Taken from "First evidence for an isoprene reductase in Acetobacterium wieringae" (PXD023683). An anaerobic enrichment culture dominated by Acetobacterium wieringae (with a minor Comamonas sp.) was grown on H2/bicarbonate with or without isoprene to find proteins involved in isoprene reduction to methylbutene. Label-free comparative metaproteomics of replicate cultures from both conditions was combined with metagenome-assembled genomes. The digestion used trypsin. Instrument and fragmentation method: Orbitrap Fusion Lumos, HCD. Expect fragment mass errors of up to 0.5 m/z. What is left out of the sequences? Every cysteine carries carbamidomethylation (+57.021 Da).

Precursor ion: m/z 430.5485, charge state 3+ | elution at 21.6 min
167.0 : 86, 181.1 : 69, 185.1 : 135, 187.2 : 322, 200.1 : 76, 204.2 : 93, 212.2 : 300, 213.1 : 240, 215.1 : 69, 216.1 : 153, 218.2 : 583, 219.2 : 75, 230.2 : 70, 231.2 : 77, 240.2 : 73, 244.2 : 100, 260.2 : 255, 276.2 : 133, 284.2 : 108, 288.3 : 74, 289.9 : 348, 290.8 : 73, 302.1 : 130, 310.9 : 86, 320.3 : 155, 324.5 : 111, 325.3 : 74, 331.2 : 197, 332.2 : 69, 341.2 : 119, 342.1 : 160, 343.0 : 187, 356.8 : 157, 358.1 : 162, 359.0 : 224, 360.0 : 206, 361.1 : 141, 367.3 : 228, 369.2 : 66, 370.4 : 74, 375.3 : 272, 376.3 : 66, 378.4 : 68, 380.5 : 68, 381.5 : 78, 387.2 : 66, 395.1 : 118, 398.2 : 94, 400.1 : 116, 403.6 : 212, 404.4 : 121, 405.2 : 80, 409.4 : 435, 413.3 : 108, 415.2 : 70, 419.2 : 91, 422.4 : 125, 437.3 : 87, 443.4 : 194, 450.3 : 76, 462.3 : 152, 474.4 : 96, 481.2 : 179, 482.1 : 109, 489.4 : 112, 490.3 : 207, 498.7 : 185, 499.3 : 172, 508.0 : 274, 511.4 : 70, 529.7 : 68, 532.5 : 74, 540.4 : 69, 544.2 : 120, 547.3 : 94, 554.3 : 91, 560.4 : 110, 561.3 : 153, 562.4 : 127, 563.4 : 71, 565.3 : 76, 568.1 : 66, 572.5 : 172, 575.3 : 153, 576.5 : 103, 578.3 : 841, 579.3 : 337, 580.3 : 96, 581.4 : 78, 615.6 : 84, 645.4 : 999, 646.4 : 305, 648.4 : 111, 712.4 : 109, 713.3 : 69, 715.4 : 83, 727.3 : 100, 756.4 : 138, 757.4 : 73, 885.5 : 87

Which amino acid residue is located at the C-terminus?
Residue: lysine (K).

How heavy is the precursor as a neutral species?
Neutral mass = 3 × (m/z − 1.00728) = 1288.624 Da.

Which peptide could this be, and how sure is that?
M[+15.9949]KEGIHPNYGK (prob. 0.99)

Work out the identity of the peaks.
187.2 y2-17 | 204.2 y2 | 276.2 b2 | 288.3 b5^2 | 289.9 y5^2 | 356.8 b6^2 | 367.3 y3 | 387.2 b3-18 | 443.4 y8^2 | 462.3 b4 or b8^2 | 481.2 y4 | 508.0 y9^2 | 575.3 b5 | 578.3 y5 | 579.3 y5 iso1 | 712.4 b6 | 715.4 y6 | 885.5 y8

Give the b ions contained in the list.
b2, b5 and b6.